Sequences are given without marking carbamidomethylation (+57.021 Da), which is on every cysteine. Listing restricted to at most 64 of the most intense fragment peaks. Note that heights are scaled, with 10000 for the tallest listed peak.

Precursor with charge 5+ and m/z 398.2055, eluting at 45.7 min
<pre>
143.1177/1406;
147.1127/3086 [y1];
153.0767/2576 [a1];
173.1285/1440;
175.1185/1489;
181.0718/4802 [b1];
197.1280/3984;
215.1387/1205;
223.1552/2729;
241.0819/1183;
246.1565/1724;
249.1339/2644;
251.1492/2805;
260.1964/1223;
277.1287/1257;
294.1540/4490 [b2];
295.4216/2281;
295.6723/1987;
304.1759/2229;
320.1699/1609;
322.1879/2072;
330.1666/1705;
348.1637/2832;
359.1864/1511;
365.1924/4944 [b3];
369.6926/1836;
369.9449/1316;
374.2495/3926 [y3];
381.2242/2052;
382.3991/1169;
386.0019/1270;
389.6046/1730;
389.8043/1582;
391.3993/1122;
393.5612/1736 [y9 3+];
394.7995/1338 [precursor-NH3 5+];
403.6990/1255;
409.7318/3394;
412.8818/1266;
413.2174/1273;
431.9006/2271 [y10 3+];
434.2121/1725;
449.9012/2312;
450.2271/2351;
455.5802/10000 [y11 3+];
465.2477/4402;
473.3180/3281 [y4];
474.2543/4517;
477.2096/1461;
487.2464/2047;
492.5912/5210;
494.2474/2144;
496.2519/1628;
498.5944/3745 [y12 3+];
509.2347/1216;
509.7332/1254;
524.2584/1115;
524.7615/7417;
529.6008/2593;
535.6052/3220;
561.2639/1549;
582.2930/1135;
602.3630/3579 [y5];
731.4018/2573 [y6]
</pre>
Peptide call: (carb)-HIAEEADRKYEEVARK
Confidence: near certain
Modifications: carbamylation on the N-terminus
Elemental formula: C84H135N27O29
Precursor mass error: -0.4 ppm
Bond coverage: 12 of 15
Observed mass: 1985.991 Da

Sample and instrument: The sample was obtained from Homo sapiens. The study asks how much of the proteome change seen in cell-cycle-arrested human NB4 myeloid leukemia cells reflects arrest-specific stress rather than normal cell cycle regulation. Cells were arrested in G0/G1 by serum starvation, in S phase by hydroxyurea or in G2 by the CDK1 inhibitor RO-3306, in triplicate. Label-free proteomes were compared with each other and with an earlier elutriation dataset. Proteins were cut into peptides with trypsin. The method of fragmentation was HCD.